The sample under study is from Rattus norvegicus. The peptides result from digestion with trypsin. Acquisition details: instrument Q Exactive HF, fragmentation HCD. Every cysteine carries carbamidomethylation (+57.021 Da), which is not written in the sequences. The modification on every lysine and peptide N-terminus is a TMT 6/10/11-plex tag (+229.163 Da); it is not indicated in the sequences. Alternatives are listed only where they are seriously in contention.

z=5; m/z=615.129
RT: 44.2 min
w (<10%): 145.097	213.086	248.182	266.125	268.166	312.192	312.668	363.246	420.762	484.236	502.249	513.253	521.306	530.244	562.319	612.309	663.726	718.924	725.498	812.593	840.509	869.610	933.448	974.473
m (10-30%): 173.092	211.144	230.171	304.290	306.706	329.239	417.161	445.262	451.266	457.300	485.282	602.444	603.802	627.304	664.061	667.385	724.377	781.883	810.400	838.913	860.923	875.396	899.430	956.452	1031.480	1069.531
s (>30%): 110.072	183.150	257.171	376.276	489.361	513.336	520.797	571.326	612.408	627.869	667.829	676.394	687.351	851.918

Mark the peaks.
y1 = 376.276; y2 = 513.336; y2++ = 257.171; y3 = 612.408; y3++ = 306.706; y4 = 725.498; y4++ = 363.246; y5 = 840.509; y5++ = 420.762; y6++ = 485.282; y7++ = 520.797; y8++ = 571.326; y9++ = 627.869; y10++ = 676.394; y10+++ = 451.266; b1 = 329.239; b2 = 457.300; b4 = 687.351; b6 = 899.430; b7 = 956.452; b8 = 1069.531; b9++ = 603.802; b10++ = 667.829; b11++ = 724.377; b12++ = 781.883; b13++ = 810.400; b14++ = 860.923; y8-H2O++ = 562.319; y10-H2O++ = 667.385; b14-H2O++ = 851.918; internal-TA-CO = 145.097; internal-TA = 173.092; internal-PL-CO = 183.150; internal-PL = 211.144; internal-DP = 213.086; internal-HQ = 266.125; internal-TPL = 312.192; internal-TAED = 417.161; internal-PLTAED = 627.304; H immonium = 110.072; tag ion = 230.171

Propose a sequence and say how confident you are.
VQDDPDGLHQLDGTPLTAEDIVHK (confident, 99%)

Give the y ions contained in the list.
y1, y2, y3, y4, y5, y6, y7, y8, y9 and y10.

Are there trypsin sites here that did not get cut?
Zero missed sites.